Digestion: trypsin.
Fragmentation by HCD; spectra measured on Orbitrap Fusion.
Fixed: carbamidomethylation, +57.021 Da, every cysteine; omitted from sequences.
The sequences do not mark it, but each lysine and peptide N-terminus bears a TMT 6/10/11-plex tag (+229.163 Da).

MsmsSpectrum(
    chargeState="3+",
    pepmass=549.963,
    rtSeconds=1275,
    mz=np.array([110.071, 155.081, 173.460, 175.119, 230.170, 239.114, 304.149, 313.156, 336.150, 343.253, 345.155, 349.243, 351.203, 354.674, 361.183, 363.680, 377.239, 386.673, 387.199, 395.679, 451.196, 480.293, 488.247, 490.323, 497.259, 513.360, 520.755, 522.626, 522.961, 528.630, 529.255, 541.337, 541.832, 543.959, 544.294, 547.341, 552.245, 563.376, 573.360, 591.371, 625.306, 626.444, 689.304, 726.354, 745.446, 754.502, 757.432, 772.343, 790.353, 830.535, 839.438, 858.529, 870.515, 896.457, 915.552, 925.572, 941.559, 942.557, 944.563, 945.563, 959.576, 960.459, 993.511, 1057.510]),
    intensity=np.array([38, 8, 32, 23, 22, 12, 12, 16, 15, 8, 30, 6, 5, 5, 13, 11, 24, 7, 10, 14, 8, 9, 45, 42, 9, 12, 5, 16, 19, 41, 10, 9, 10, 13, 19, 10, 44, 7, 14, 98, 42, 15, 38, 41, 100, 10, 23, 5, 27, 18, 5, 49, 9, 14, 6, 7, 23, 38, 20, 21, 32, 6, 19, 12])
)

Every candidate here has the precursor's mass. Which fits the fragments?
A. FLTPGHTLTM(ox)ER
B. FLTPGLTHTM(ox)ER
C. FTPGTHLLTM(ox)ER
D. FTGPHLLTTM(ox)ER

B fits best.

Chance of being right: 99%
Explained peaks:
y1 175.119
y3 451.196
y4 552.245
y5 689.304
y5++ 345.155
y6 790.353
y6++ 395.679
y8 960.459
y9 1057.510
y9++ 529.255
b1 377.239
b2 490.323
b3 591.371
b5 745.446
b6 858.529
b7 959.576
y3-CH4SO 387.199
y4-CH4SO 488.247
y5-CH4SO 625.306
y5-CH4SO++ 313.156
y5-H2O++ 336.150
y6-CH4SO 726.354
y6-H2O 772.343
y6-CH4SO++ 363.680
y6-H2O++ 386.673
y7-CH4SO 839.438
y8-CH4SO 896.457
y9-CH4SO 993.511
y9-CH4SO++ 497.259
b3-H2O 573.360
b7-H2O 941.559
a1 349.243
a3 563.376
a6 830.535
p-CH4SO+++ 528.630
p-H2O+++ 543.959
internal PG 155.081
internal TH 239.114
immonium H 110.071
intact tag 230.170
p-H2O+++ iso1 544.294
Likely interfering peptide: IGLIQGNR/2 at m/z 550.34, with b3 513.360, b4 626.444, b5 754.502, y7 757.432, b7 925.572